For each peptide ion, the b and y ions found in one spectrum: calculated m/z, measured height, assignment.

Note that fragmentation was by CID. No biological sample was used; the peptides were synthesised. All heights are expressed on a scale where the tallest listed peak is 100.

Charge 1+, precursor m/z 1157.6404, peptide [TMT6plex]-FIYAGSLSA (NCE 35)
1068.593 100 [b8]; 981.561 99 [b7]
868.477 96 [b6]; 653.386 62 [b3]
724.423 60 [b4]; 490.323 38 [b2]
781.409 38 [y8]; 377.203 18 [y4]
668.325 2 [y7]

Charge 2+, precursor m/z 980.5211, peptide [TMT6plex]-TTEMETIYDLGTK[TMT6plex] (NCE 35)
647.429 100 [y4]; 1313.613 85 [b9]
925.519 49 [y6]; 821.391 37 [b5]
1035.523 31 [b7]; 922.439 29 [b6]
1139.651 27 [y8]; 561.308 25 [b3]
1399.734 19 [y10]; 1198.586 16 [b8]
692.349 15 [b4]; 1038.603 15 [y7]
1268.694 14 [y9]; 376.276 13 [y1]
1426.697 13 [b10]; 1629.824 11 [y12]
477.323 8 [y2]; 534.345 6 [y3]
1483.719 6 [b11]; 331.218 5 [b1]
432.266 5 [b2]; 1528.777 5 [y11]
1584.766 5 [b12]

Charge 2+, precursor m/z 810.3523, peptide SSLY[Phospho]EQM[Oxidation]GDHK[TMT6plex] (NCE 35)
513.335 100 [y2]; 685.383 59 [y4]
376.276 52 [y1]; 666.778 48 [y8++]
723.320 42 [y9++]; 788.286 39 [b6]
832.418 26 [y5]; 766.836 22 [y10++]
1244.429 21 [b10]; 1107.370 20 [b9]
1089.520 19 [y7]; 531.185 18 [b4]
545.263 17 [y7++]; 660.228 15 [b5]
960.477 15 [y6]; 628.362 10 [y3]
935.322 9 [b7]; 480.742 4 [y6++]
622.718 4 [b10++]; 288.155 3 [b3]
416.713 3 [y5++]; 992.343 3 [b8]
1332.549 3 [y8]; 1445.633 2 [y9]

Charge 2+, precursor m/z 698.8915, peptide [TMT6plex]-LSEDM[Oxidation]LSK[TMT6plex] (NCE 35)
674.356 100 [b4]; 723.427 40 [y4]
343.254 20 [b1]; 559.329 20 [b3]
1054.529 20 [y7]

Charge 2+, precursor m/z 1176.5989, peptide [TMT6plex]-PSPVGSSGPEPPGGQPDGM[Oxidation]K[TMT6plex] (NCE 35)
1124.578 100 [b10]; 1228.619 50 [y10]
1772.865 35 [b17]; 1560.786 24 [b15]
580.333 19 [y3]; 792.412 15 [y5]
841.462 11 [b7]; 754.430 10 [b6]
898.483 10 [b8]; 1034.514 10 [y8]
1131.567 10 [y9]; 610.376 8 [b4]
1432.727 7 [b14]; 1511.736 7 [y13]
376.276 6 [y1]; 414.255 6 [b2]
1221.631 6 [b11]; 667.398 4 [b5]
977.492 4 [y7]; 1375.706 4 [b13]
1598.768 4 [y14]; 1742.822 4 [y16]
920.471 3 [y6]; 969.975 3 [y18++]
1454.715 3 [y12]; 727.861 2 [y12++]
843.404 2 [y15++]; 871.914 2 [y16++]
995.536 2 [b9]; 1318.684 2 [b12]
1938.943 2 [y18]; 614.813 1 [y10++]
695.360 1 [y4]; 1013.491 1 [y19++]
1685.800 1 [y15]; 1829.887 1 [b18]
1976.922 1 [b19]

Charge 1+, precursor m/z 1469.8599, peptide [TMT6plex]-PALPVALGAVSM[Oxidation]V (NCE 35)
1118.714 100 [b10]; 948.608 69 [b8]
891.586 64 [b7]; 1019.645 58 [b9]
707.465 46 [b5]; 1352.781 42 [b12]
1205.745 35 [b11]; 778.502 33 [b6]
511.344 31 [b3]; 608.397 8 [b4]
692.365 8 [y7]; 1072.607 8 [y11]
959.523 4 [y10]; 1143.644 4 [y12]

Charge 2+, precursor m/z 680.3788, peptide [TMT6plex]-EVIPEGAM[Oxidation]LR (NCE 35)
571.365 100 [b3]; 789.392 68 [y7]
797.461 53 [b5]; 458.281 49 [b2]
563.297 43 [y5]; 359.213 34 [b1]
1001.545 24 [y9]; 902.476 19 [y8]
925.519 12 [b7]; 1185.639 11 [b9]
1072.555 8 [b8]; 501.276 5 [y9++]
854.482 5 [b6]; 288.203 3 [y2]
506.276 3 [y4]; 668.418 3 [b4]
435.238 2 [y3]; 451.742 2 [y8++]
395.200 1 [y7++]; 692.340 1 [y6]

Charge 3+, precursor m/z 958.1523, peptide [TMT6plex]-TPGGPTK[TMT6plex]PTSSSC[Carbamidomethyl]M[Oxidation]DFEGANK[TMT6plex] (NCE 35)
1271.620 100 [y20++]; 894.488 68 [y6]
618.377 30 [y4]; 989.984 30 [b15++]
331.218 24 [b1]; 549.340 18 [b7++]
747.420 16 [y5]; 376.276 15 [y1]
1128.040 15 [b17++]; 1097.672 13 [b7]
858.953 10 [b13++]; 1009.515 10 [y7]
735.422 9 [b11++]; 490.319 8 [y2]
648.390 8 [b9++]; 778.938 8 [b12++]
1166.072 8 [y17++]; 1249.091 8 [b20++]
1775.778 8 [y14]; 691.906 7 [b10++]
1156.551 7 [y8]; 1194.725 7 [b8]
561.356 6 [y3]; 839.866 6 [y13++]
888.393 6 [y14++]; 542.314 5 [b4]
740.414 5 [b6]; 932.471 5 [b14++]
1063.519 5 [b16++]; 1192.069 5 [b19++]
1403.613 5 [y10]; 447.748 3 [y6++]
658.794 3 [y9++]; 702.310 3 [y10++]
789.342 3 [y12++]; 1316.581 3 [y9]
1469.836 3 [b11]; 1490.645 3 [y11]
1556.868 3 [b12]; 485.292 2 [b3]
505.261 2 [y7++]; 597.866 2 [b8++]
639.366 2 [b5]; 1194.582 2 [y18++]
1295.772 2 [b9]; 578.779 1 [y8++]
745.826 1 [y11++]; 1382.804 1 [b10]
1577.677 1 [y12]

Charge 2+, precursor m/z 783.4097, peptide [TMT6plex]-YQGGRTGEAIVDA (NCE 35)
738.886 100 [b12++]; 631.838 20 [b10++]
681.372 19 [b11++]; 539.778 10 [b8++]
575.296 5 [b9++]; 393.234 2 [b1]
521.292 2 [b2]; 1045.527 2 [y11]
1173.586 2 [y12]; 775.383 1 [y8]
1262.669 1 [b10]

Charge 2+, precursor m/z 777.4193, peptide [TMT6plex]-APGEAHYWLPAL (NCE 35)
627.827 100 [b9++]; 571.285 41 [b8++]
1254.647 33 [b9]; 478.245 17 [b7++]
711.872 13 [b11++]; 300.192 12 [y3]
655.361 12 [b5]; 676.353 7 [b10++]
955.484 7 [b7]; 1141.563 7 [b8]
396.714 6 [b6++]; 792.420 4 [b6]
413.276 3 [y4]; 584.324 3 [b4]
1253.631 3 [y11]; 301.207 2 [b1]
627.319 2 [y11++]; 599.355 1 [y5]